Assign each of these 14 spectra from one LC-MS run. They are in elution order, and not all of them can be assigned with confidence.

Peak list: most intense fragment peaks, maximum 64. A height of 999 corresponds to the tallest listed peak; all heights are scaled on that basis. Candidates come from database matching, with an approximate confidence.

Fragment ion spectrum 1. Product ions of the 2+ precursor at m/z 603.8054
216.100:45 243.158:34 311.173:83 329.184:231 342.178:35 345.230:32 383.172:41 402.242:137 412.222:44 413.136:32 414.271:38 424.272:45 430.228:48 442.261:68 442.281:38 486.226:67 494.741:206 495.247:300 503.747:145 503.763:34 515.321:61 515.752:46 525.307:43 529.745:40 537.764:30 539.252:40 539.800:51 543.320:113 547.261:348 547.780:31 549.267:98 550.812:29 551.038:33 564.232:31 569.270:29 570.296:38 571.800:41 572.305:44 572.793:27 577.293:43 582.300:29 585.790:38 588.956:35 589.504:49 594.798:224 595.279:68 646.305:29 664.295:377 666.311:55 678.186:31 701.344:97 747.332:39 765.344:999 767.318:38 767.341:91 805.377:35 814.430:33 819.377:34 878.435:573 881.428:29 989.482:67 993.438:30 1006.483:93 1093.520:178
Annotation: 311.173 b(3)-H2O, 329.184 b(3), 383.172 y(7)++, 402.242 y(4), 414.271 a(4), 430.228 int(SQLT), 442.261 b(4), 494.741 y(9)-H2O++, 503.747 y(9)++, 515.321 a(5), 525.307 b(5)-H2O, 543.320 b(5), 547.261 y(10)++, 549.267 y(5), 594.798 precursor-H2O++, 664.295 y(6), 701.344 y(7)-CH4SO, 747.332 y(7)-H2O, 765.344 y(7), 805.377 b(7), 814.430 y(8)-CH4SO, 878.435 y(8), 1006.483 y(9), 1093.520 y(10)
Possible sequences:
- ISQLTN[+0.9840]M[+15.9949]GPTK	confident, 99%
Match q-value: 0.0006

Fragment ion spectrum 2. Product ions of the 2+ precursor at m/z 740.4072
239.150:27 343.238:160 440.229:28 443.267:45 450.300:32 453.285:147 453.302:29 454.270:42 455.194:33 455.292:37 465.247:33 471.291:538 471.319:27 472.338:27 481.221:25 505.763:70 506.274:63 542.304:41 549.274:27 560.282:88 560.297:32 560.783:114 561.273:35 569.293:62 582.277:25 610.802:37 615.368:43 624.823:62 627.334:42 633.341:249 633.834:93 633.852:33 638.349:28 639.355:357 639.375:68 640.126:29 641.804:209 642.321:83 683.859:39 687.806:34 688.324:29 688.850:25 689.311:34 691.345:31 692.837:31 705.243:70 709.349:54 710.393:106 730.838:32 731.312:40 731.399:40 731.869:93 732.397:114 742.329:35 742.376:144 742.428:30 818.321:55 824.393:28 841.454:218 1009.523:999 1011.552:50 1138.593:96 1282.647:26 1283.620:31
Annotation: 343.238 b(3), 453.285 b(4)-H2O, 454.270 b(4)-NH3, 465.247 int(PPQAA), 471.291 b(4), 542.304 y(5), 560.783 y(10)-NH3++, 569.293 y(10)++, 624.823 y(11)-NH3++, 633.341 y(11)++, 639.355 y(6), 683.859 y(12)++, 710.393 y(7), 731.399 precursor-H2O++, 841.454 b(7), 1009.523 y(9)
Possible sequences:
- ITKQPW[+15.9949]APPQAAR	likely, 70%
- ITKQP[+15.9949]WAPPQAAR	unlikely, 5%
The doubt is over which residue is modified.

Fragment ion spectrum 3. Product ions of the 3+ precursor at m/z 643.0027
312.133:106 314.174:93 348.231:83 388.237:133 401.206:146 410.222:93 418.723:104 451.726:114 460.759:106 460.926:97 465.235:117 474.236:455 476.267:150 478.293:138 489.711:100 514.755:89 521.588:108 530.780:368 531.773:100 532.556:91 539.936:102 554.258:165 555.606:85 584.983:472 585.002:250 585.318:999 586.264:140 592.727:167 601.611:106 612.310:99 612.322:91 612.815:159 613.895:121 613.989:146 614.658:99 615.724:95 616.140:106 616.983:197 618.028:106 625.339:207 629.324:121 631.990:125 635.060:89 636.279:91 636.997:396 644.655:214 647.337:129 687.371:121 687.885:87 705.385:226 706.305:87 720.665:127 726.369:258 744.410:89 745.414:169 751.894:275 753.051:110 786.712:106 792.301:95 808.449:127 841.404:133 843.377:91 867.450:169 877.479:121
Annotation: 312.133 b(3), 401.206 b(7)-H2O++, 465.235 b(8)-H2O++, 474.236 b(8)++, 476.267 y(4), 530.780 b(9)++, 554.258 b(5), 584.983 y(14)+++, 612.310 b(10)++, 613.989 y(15)+++, 636.997 precursor-H2O+++, 687.371 y(11)++, 726.369 b(12)++, 751.894 y(12)++, 808.449 y(13)++, 841.404 b(14)++, 867.450 y(7)
Possible sequences:
- SSHLEKHQLYIDETVK	confident, 99%
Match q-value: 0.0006 | Specificity: one end was not made by the enzyme

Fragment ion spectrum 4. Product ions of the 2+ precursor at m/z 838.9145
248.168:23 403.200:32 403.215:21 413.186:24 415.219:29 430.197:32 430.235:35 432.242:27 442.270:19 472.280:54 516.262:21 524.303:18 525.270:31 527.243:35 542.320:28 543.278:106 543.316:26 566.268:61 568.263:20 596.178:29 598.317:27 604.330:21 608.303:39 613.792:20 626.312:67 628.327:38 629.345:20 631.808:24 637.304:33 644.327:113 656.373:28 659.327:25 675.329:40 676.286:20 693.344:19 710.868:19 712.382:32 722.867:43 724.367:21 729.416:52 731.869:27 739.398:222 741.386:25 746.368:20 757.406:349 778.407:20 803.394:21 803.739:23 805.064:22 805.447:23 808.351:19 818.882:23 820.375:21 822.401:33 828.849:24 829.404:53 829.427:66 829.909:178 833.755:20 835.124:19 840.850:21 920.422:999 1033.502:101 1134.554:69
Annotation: 403.200 y(3), 415.219 b(4), 525.270 b(5)-H2O, 543.278 b(5), 566.268 y(4), 626.312 b(6)-H2O, 631.808 y(11)++, 637.304 y(5), 644.327 b(6), 675.329 y(12)++, 722.867 y(13)-H2O++, 729.416 a(7), 731.869 y(13)++, 739.398 b(7)-H2O, 757.406 b(7), 829.909 precursor-H2O++, 920.422 y(8), 1033.502 y(9), 1134.554 y(10)
Possible sequences:
- VDLSQTLPN[+0.9840]AAYNNR	probable, 95%
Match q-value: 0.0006

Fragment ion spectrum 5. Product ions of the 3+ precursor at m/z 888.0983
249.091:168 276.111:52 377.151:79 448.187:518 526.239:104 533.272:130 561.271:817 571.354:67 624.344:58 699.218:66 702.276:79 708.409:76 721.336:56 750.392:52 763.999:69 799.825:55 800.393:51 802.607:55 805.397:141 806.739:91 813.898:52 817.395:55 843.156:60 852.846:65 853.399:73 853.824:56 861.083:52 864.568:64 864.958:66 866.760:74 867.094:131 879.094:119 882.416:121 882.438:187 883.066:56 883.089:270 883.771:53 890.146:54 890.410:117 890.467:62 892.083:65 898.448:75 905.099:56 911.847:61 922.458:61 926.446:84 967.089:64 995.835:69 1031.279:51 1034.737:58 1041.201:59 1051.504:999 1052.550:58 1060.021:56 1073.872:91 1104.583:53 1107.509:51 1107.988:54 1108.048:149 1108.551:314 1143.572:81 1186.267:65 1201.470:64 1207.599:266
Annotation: 249.091 b(2), 377.151 b(3), 448.187 b(4), 533.272 a(5), 561.271 b(5), 571.354 y(5), 708.409 y(6), 805.397 y(14)-NH3++, 813.898 y(14)++, 866.760 precursor-CH4SO+++, 867.094 precursor-CH4SO+++ iso1, 882.416 precursor-NH3+++, 1051.504 y(18)++, 1108.048 y(19)++, 1108.551 y(19)++ iso1, 1143.572 y(20)++, 1207.599 y(21)++
Possible sequences:
- TM[+15.9949]QALPYNTQGNS[+27.9949]NNYLHLSVPR	unlikely, 30%

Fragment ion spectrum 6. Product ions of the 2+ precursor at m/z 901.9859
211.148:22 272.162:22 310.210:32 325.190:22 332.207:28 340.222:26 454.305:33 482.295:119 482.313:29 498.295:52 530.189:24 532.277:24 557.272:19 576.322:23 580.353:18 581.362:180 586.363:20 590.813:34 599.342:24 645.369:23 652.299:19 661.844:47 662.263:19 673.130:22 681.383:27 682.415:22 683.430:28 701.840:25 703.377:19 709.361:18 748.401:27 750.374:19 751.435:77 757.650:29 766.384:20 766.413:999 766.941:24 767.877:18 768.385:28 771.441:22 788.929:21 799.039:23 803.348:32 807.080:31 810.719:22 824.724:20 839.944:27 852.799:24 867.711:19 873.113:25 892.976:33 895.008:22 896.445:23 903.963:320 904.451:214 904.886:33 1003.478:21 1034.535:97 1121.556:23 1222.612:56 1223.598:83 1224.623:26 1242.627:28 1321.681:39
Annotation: 272.162 b(3), 454.305 a(5), 482.295 b(5), 498.295 int(PIVTS), 581.362 b(6), 645.369 y(5), 682.415 b(7), 709.361 y(12)-NH3++, 751.435 b(8)-H2O, 766.413 y(13)++, 892.976 precursor-H2O++, 1034.535 y(8), 1121.556 y(9), 1222.612 y(10), 1321.681 y(11)
Possible sequences:
- TGIPIVTSPYQ[+0.9840]IHFTK	possible, 60%

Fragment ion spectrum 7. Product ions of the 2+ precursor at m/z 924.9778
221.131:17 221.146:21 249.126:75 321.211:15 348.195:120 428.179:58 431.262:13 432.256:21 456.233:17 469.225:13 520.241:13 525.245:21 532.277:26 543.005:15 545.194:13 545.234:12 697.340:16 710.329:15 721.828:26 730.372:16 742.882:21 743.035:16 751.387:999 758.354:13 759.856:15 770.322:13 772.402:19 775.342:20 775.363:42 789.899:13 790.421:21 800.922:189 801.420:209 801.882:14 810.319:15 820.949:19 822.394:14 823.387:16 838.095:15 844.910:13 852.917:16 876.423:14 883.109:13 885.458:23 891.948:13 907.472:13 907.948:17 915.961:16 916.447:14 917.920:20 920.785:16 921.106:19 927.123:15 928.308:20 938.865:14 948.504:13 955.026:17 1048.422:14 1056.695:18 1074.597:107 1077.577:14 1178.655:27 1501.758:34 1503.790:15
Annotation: 221.131 a(2), 249.126 b(2), 348.195 b(3), 428.179 int(PSS[+27.9949]Q), 431.262 y(4), 532.277 b(5), 742.882 y(14)-NH3++, 751.387 y(14)++, 775.363 b(7), 800.922 y(15)++, 801.420 y(15)++ iso1, 1074.597 y(10), 1501.758 y(14)
Possible sequences:
- TFVPSS[+27.9949]QPGQFTLGNIK	unlikely, 35%

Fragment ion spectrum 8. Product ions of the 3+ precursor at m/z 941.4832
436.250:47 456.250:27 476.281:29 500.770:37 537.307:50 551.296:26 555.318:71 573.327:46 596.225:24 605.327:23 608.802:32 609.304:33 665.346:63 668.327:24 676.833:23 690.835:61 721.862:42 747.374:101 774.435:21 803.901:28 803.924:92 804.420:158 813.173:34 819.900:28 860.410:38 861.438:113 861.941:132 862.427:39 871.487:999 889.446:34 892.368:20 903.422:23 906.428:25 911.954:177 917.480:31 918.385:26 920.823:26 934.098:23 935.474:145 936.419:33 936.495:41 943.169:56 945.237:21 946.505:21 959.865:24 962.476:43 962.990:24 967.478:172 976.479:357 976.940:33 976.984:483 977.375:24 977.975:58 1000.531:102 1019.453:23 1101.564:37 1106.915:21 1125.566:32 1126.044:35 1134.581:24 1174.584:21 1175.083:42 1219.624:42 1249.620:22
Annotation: 436.250 y(8)++, 456.250 b(5)-H2O, 476.281 y(4), 500.770 y(9)++, 551.296 y(10)++, 555.318 b(6)-H2O, 573.327 b(6), 608.802 y(11)++, 609.304 b(12)++, 665.346 y(12)++, 690.835 b(13)++, 747.374 b(14)++, 774.435 y(7), 803.924 b(15)++, 804.420 b(15)++ iso1, 861.438 b(16)++, 861.941 b(16)++ iso1, 871.487 y(8), 911.954 b(17)++, 935.474 precursor-H2O+++, 967.478 b(18)-H2O++, 976.479 b(18)++, 976.984 b(18)++ iso1, 1000.531 y(9), 1101.564 y(10), 1125.566 y(20)++, 1175.083 y(21)++
Possible sequences:
- SSVLSVN[+0.9840]GKTENYILDTEPGLQESLK	likely, 75%
- SSVLSVNGKTEN[+0.9840]YILDTEPGLQESLK	unlikely, 15%
The doubt is over which residue is modified.

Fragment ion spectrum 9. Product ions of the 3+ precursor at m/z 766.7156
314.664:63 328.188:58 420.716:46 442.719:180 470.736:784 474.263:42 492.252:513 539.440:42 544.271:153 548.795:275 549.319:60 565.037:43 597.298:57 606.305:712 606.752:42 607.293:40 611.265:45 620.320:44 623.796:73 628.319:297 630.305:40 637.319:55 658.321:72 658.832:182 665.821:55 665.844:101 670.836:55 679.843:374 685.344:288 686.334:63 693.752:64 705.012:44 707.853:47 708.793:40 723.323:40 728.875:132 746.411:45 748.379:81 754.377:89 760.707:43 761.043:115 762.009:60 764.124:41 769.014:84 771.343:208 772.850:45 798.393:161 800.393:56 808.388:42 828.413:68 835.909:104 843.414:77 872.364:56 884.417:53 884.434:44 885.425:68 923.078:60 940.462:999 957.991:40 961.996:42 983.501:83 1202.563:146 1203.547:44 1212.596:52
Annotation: 314.664 y(5)++, 328.188 int(VLD), 442.719 b(8)++, 470.736 y(9)++, 492.252 b(9)++, 544.271 y(10)++, 548.795 b(10)++, 597.298 b(11)-H2O++, 606.305 b(11)++, 628.319 y(5), 658.321 y(12)++, 670.836 b(12)-H2O++, 679.843 b(12)++, 685.344 y(6), 707.853 y(13)++, 760.707 precursor-H2O+++, 761.043 precursor-NH3+++, 771.343 b(7), 798.393 b(15)-H2O++, 835.909 b(16)++, 843.414 y(8), 884.434 b(8), 940.462 y(9), 983.501 b(9), 1202.563 y(11)
Possible sequences:
- THFSPSNIVLDFPSAGP[+15.9949]GPWR	unlikely, 20%
- THFSPSNIVLDFPSAGPGPW[+15.9949]R	unlikely, 15%
The doubt is over which residue is modified.

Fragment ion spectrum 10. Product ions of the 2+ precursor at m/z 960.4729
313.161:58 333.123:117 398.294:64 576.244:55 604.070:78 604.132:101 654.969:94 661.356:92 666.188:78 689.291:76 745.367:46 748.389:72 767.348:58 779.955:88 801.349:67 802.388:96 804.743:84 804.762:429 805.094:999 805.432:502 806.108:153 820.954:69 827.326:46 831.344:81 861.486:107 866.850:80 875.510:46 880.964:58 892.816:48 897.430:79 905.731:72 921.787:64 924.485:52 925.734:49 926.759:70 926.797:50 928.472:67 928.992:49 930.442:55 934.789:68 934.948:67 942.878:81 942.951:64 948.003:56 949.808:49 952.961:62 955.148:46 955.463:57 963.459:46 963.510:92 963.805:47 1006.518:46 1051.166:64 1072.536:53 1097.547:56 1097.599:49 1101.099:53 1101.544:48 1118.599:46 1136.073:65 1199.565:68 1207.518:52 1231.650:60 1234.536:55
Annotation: 333.123 b(3), 661.356 y(6), 689.291 b(6), 748.389 y(7), 802.388 b(7), 861.486 y(8), 930.442 b(8), 1101.544 y(10)-NH3, 1231.650 y(11)
Possible sequences:
- NM[+15.9949]ADQIIQEISGQIQ[+0.9840]SK	unlikely, 30%
- NM[+15.9949]ADQIIQEISGQ[+0.9840]IQSK	unlikely, 25%
The doubt is over which residue is modified.

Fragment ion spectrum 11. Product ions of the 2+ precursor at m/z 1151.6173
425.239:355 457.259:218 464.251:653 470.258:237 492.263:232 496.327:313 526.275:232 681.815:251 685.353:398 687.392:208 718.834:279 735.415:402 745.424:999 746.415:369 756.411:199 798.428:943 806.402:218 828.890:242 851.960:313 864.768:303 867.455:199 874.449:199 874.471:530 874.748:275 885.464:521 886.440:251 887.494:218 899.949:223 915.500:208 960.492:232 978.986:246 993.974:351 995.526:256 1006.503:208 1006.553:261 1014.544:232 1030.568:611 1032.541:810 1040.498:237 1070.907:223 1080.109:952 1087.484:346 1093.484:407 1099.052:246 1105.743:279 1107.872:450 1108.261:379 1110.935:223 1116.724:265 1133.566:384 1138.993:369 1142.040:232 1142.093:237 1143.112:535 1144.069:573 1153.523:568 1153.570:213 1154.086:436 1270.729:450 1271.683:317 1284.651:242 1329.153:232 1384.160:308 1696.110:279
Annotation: 464.251 y(4), 470.258 b(5), 685.353 b(7), 745.424 y(7), 798.428 b(8), 867.455 b(9)-H2O, 874.471 y(8), 885.464 b(9), 1014.544 b(10)-H2O, 1030.568 y(20)++, 1032.541 b(10), 1143.112 precursor-NH3++, 1270.729 y(12)
Possible sequences:
- LQ[+0.9840]GGLSQLSFPLSVEPALGPYK	probable, 85%
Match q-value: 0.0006

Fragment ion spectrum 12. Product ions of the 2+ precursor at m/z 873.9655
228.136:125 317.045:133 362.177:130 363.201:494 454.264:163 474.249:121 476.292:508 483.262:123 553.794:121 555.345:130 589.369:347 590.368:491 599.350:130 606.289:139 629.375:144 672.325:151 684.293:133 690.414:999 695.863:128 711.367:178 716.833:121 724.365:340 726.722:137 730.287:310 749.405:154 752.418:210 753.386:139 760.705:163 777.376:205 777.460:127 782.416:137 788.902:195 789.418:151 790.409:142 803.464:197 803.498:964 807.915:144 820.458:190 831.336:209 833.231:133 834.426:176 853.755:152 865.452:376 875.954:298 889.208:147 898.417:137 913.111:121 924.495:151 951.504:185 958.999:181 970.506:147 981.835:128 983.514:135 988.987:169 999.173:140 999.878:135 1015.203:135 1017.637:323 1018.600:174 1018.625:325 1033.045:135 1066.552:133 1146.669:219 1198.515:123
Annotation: 228.136 b(3), 363.201 y(3), 476.292 y(4), 589.369 y(5), 690.414 y(6), 695.863 y(12)++, 730.287 b(7), 788.902 y(14)++, 803.498 y(7), 831.336 b(8), 865.452 precursor-NH3++, 1017.637 y(9), 1146.669 y(10)
Possible sequences:
- GLGT[+27.9949]DEETILTLLTSR	likely, 65%
- [+27.9949]-GLGTDEETILTLLTSR	unlikely, 20%
The doubt is over which residue is modified.

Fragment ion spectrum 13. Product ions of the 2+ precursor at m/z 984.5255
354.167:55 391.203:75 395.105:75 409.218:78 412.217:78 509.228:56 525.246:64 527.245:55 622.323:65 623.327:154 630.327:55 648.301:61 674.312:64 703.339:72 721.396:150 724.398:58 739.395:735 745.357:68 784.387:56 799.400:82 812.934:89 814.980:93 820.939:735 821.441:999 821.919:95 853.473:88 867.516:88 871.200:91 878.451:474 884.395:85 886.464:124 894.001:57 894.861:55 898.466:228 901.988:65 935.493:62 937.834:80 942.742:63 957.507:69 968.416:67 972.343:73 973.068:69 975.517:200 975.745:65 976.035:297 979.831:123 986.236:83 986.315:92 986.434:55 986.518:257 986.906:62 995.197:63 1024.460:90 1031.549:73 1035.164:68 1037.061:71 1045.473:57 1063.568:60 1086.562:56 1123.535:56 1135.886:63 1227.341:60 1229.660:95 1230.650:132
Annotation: 391.203 y(3)-H2O, 412.217 int(PNTV), 622.323 b(6)-H2O, 630.327 int(PNTVFA), 721.396 b(7)-H2O, 739.395 b(7), 799.400 y(6), 820.939 y(14)++, 821.441 y(14)++ iso1, 878.451 y(15)++, 886.464 b(8), 898.466 y(7), 957.507 b(9), 975.517 precursor-H2O++, 1229.660 y(10)
Possible sequences:
- VLDPNTVFALVNYIS[+27.9949]FK	unlikely, 35%

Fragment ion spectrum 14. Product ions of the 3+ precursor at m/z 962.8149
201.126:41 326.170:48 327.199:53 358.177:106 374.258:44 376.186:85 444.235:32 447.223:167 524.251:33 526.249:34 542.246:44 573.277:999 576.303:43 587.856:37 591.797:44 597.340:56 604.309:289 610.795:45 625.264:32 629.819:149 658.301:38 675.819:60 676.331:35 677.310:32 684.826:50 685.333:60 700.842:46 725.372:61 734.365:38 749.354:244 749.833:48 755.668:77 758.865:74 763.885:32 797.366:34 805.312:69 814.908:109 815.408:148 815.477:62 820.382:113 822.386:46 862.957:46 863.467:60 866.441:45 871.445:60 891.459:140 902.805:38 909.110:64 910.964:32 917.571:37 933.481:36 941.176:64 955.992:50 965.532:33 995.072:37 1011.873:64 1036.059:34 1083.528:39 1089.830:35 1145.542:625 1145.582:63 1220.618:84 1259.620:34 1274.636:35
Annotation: no ion series assigned
Possible sequences: no peptide assigned

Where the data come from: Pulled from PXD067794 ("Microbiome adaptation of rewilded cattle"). The material is from Bos taurus. The study examines the gut microbiome of a herd of rewilded cattle foraging on forest plants, grasses and seaweeds, using metagenomics, metaproteomics and plant DNA sequencing. Faecal samples from one collection period were analysed by metaproteomics to see which forages are digested and how microbial functions look. Sample conditions: material: feces; setting: rewilded free-ranging herd, forest and coastal foraging; extract: microbial cell protein, in-gel tryptic digest. The proteins underwent trypsin digestion. Source instrument: timsTOF Pro.